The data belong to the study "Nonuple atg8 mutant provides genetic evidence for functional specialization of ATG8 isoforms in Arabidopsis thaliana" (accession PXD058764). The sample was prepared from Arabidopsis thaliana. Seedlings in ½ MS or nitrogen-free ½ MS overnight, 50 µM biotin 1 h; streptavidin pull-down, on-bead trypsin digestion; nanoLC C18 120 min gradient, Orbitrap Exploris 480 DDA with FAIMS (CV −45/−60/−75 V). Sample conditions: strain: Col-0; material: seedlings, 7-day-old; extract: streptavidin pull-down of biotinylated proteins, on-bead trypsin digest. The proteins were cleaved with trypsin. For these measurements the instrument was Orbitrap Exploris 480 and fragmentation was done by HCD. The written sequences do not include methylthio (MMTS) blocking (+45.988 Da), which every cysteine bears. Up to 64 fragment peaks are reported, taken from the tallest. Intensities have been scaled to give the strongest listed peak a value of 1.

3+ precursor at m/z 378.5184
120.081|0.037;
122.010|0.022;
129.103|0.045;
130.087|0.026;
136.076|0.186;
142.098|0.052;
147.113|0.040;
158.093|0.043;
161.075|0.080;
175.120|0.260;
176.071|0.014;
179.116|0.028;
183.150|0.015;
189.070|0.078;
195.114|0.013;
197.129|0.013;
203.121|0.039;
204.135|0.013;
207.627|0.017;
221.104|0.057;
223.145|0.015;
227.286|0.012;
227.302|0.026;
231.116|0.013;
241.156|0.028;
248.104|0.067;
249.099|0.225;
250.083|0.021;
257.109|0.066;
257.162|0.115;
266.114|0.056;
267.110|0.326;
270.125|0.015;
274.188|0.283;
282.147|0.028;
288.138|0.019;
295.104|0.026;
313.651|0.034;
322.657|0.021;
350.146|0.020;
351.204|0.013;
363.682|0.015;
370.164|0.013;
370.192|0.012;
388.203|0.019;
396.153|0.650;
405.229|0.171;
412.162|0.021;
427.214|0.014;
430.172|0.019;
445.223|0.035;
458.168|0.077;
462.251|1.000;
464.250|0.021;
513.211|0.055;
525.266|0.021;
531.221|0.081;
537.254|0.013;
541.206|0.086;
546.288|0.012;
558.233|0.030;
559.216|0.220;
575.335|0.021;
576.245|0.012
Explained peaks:
175.120  y1
274.188  y2
405.229  y3
203.121  y3^2+
462.251  y4
575.335  y5
267.110  b2
396.153  b3
559.216  b4
158.093  y1-17
257.162  y2-17
388.203  y3-17
445.223  y4-17
249.099  b2-18
541.206  b4-18
531.221  a4
161.075  int(GM-28)
189.070  int(GM)
231.116  int(MV)
288.138  int(GMV)
412.162  int(HEY-18)
430.172  int(HEY)
136.076  imm. Y
Putative peptide: EHEYIGMVR (99%)
Monoisotopic mass: 1132.5335 Da
Precursor error: -0.1 ppm
Cleavages seen: 7 of 8
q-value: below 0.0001
Species: Arabidopsis thaliana
Precursor neutral mass: 1132.533 Da